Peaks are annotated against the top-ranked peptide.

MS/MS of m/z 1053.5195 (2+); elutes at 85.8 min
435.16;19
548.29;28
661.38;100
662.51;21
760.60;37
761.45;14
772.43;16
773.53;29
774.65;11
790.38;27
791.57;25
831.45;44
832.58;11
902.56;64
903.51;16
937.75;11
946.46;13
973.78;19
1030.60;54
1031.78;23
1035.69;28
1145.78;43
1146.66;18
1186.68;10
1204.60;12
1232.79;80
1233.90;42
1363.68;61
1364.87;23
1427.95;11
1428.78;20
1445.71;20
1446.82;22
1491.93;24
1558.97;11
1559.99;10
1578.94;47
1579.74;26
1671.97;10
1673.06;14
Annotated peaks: {"435.16": "y3", "548.29": "y4", "661.38": "y5", "760.60": "y6", "831.45": "y7", "902.56": "y8", "973.78": "y9", "1030.60": "y10", "1145.78": "y11", "1232.79": "y12", "1363.68": "y13", "1491.93": "y14", "1578.94": "y15", "790.38": "y15 2+", "946.46": "y19 2+", "1204.60": "b13", "1445.71": "b16", "1558.97": "b17", "1671.97": "b18", "1186.68": "b13-H2O", "1428.78": "b16-NH3", "662.51": "y5 iso1", "761.45": "y6 iso1", "832.58": "y7 iso1", "903.51": "y8 iso1", "1031.78": "y10 iso1", "1146.66": "y11 iso1", "1233.90": "y12 iso1", "1364.87": "y13 iso1", "1446.82": "b16 iso1", "1559.99": "b17 iso1", "1579.74": "y15 iso1"}
Proposed sequence: ITAGNASQMSDGAAAVLLMER
Estimated confidence: confident
PTMs: none
Chemical formula: C86H148N26O31S2
Theoretical neutral mass: 2105.0245 Da
Precursor error: -0.0 ppm
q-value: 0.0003
Protein match: Acetyl-CoA C-acetyltransferase (HNR31_003268, A0A7V9Z9J3)
Position in protein: 231-251
Species: Thermaerobacillus caldiproteolyticus
Order not shown by the fragments: I1-T2, A3-A6, M19-R21

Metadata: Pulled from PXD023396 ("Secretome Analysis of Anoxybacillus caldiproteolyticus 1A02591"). Origin (species): Thermaerobacillus caldiproteolyticus. The sample: strain: 1A02591; material: culture supernatant (secretome); medium: casein medium (0.3% casein, 0.2% yeast extract, artificial seawater, pH 7.5); time: 12 h growth at 55°C; extract: TCA/acetone precipitated proteins, trypsin digest; genome: JAEILW000000000. Cleavage enzyme: trypsin. Measured on LTQ Orbitrap Elite (CID). Low-resolution MS/MS; allow 0.5 m/z on fragment masses.